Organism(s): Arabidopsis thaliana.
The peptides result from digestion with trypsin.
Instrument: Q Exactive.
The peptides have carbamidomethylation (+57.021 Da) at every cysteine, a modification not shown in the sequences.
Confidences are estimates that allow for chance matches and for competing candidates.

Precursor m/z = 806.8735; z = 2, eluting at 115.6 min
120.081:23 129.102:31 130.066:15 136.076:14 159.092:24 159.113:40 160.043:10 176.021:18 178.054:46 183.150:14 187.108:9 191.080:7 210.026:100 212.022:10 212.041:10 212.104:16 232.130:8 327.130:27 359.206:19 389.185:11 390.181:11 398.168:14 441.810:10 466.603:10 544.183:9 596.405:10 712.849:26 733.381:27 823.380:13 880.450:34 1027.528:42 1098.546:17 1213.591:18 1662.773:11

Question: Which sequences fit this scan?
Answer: GMPNDAFFSSSLPSR (confident)

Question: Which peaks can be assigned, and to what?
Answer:
120.081	imm(F)
327.130	internal PND
359.206	y3
398.168	internal PNDA
712.849	y13++
733.381	y7
880.450	y8
1027.528	y9
1098.546	y10
1213.591	y11